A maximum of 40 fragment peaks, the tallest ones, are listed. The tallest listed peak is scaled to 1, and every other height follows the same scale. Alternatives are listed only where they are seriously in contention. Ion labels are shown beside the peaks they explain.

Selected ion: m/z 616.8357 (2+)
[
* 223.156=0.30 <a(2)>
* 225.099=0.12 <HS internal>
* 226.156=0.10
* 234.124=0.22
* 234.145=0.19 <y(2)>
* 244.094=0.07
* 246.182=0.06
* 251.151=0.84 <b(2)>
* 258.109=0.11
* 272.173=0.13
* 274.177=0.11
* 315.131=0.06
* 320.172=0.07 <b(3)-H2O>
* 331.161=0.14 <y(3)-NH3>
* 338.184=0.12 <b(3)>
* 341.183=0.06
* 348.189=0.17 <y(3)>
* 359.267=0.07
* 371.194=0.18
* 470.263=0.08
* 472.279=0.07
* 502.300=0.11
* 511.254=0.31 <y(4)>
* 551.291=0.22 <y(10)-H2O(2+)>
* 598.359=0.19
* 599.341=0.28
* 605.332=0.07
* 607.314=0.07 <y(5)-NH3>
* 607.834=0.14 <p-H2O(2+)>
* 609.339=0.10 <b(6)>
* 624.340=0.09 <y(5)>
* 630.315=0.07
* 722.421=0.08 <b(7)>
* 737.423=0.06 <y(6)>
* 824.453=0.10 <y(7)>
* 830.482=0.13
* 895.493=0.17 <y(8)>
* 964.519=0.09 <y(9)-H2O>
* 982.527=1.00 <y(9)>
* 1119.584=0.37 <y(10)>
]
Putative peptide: LHSASLIYNSK [near certain, 99%]
Modifications: none
Calculated monoisotopic mass: 1231.6561 Da
Precursor mass error: +0.6 ppm
Share of listed intensity explained: 69%
Cleavages seen: 9 of 10
From protein: U3 small nucleolar RNA-associated protein 10 (UTP10, P42945)
Position in protein: 28-38
Taxon: Saccharomyces cerevisiae
Observed mass: 1231.657 Da
Residues whose order the peaks leave open: S10-K11

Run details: The sample is from Saccharomyces cerevisiae. Conditions of this sample: material: affinity pull-down eluate. Proteolysis was carried out with trypsin. Mass spectrometer: Orbitrap Fusion Lumos. These are deconvoluted peaks, so an ion of higher charge, the precursor included, can appear at its 1+ m/z.